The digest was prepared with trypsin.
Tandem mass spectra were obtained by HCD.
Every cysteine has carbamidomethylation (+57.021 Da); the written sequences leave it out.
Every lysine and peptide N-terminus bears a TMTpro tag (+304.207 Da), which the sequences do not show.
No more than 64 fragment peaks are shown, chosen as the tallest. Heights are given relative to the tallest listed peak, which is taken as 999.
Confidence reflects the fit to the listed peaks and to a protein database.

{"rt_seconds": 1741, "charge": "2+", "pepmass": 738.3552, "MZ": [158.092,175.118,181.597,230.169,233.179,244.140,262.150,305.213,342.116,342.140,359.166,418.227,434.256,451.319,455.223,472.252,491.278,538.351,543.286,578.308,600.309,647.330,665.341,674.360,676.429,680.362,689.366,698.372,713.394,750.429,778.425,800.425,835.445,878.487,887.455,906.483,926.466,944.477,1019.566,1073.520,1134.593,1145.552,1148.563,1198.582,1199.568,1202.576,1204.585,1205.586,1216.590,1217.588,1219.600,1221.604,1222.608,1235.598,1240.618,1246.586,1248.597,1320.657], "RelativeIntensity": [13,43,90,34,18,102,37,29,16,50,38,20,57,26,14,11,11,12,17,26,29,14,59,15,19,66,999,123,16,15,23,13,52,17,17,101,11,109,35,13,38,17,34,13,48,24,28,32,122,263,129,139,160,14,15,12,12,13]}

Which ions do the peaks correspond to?
mz,ion
175.118,y1 +R
342.116,y2 +S(ph)
434.256,b1 +E
491.278,b2 +G
578.308,b3 +S
665.341,b4 +S
778.425,b5 +I
835.445,b6 +G
906.483,b7 +A
1019.566,b8 +I
1134.593,b9 +D
158.092,y1-NH3
244.140,y2-H3PO4
359.166,y3-H3PO4
472.252,y4-H3PO4
543.286,y5-H3PO4
600.309,y6-H3PO4
713.394,y7-H3PO4
800.425,y8-H3PO4
887.455,y9-H3PO4
944.477,y10-H3PO4
647.330,b4-H2O
750.429,a5
878.487,a7
689.366,parent-H3PO4²⁺
305.213,intact tag

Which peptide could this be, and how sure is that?
EGSSIGAIDS(ph)R
Conf.: 99%